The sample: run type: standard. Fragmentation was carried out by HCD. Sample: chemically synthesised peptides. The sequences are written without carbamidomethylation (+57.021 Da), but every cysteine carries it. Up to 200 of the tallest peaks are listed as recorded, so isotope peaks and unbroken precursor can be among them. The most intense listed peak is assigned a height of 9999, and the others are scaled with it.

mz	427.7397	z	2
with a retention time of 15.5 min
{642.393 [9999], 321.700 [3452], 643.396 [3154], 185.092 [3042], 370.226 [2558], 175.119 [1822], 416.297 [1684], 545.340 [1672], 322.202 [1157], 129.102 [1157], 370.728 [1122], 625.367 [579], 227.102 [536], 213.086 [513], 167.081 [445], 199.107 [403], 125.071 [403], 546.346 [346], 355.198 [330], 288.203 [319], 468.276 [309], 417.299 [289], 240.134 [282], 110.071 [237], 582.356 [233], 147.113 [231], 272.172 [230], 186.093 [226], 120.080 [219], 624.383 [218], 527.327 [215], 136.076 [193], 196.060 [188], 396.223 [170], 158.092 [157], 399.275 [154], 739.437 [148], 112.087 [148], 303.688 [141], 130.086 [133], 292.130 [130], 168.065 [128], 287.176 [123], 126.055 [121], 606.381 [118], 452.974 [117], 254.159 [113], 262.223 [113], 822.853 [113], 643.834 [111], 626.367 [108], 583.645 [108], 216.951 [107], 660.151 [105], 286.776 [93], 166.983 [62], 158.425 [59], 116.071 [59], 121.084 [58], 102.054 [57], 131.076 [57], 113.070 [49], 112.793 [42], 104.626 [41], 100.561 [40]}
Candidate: DPPEKLR (secure)
Calculated mass: 853.4658 Da
Mass error: -1.1 ppm
Neutral mass: 853.465 Da
Order not fixed by the main ion series: none
Peak assignments: {"102.054": "immonium E", "112.087": "immonium R-17", "158.092": "y1-17", "175.119": "y1", "185.092": "a2", "186.093": "a2 13C", "199.107": "internal PE-28", "213.086": "b2", "227.102": "internal PE", "288.203": "y2", "292.130": "b3-18", "321.700": "y5(2+)", "322.202": "y5(2+) 13C", "355.198": "internal PEK", "370.226": "y6(2+)", "370.728": "y6(2+) 13C", "399.275": "y3-17", "416.297": "y3", "417.299": "y3 13C", "527.327": "y4-18", "545.340": "y4", "546.346": "y4 13C", "624.383": "y5-18", "625.367": "y5-17", "626.367": "y5-17 13C", "642.393": "y5", "643.396": "y5 13C"}